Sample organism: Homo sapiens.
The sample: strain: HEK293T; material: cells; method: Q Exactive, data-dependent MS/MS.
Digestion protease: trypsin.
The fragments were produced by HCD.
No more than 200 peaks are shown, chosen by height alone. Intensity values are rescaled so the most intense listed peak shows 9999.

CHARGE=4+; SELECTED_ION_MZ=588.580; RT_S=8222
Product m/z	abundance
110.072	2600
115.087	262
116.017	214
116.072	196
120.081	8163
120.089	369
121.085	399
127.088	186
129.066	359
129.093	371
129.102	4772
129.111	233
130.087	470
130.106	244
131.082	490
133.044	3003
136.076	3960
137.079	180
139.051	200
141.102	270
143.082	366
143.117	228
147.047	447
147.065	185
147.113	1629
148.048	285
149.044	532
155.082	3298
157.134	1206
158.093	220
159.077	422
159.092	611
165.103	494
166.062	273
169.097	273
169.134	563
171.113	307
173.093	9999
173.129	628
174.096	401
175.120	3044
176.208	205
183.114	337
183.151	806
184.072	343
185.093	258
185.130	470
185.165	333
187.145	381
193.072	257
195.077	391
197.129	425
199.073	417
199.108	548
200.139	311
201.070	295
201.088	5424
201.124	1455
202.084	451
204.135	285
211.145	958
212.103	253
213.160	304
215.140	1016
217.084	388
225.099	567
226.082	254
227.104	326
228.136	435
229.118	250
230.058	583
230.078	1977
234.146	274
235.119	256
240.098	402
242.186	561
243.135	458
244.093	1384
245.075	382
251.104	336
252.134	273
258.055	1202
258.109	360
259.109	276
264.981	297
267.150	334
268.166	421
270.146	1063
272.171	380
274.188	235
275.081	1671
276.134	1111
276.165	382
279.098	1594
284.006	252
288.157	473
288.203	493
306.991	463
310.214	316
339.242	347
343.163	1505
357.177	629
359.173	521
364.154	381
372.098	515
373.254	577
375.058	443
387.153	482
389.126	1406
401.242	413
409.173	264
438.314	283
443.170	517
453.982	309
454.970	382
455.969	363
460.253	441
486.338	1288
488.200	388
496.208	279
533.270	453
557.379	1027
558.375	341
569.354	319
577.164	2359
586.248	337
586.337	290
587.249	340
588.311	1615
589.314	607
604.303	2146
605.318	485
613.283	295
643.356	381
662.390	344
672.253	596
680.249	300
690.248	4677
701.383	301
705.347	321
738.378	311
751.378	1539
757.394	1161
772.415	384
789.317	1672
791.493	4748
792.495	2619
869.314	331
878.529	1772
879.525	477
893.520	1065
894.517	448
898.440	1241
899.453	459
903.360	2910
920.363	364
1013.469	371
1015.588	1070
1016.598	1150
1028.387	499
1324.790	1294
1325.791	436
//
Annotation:
175.120  y_1 +R
274.188  y_2 +V
373.254  y_3 +V
486.338  y_4 +I
557.379  y_5 +A
791.493  y_7 +PH
878.529  y_8 +S
1015.588  y_9 +H
1324.790  y_12 +PLV
201.088  b_2 +AE
158.093  y_1-NH3
173.093  a_2
310.214  internal-PLV
339.242  internal-LKP
343.163  internal-NDL
357.177  internal-LNE
110.072  imm H
174.096  a_2 iso1
792.495  y_7 iso1
879.525  y_8 iso1
1016.598  y_9 iso1
1325.791  y_12 iso1
Potential peptides:
1. AENDLNELKPLVHSPHAIVVR: 90%
Molecular formula: C104H171N31O31 | Intensity explained: 29% | Bond coverage: 10 of 20 | From protein: WD repeat-containing protein 26 (WDR26, Q9H7D7) | Organism: Homo sapiens | Neutral mass: 2350.291 Da | Order not shown by the fragments: A1-E2, N3-K9, P10-V12, P15-H16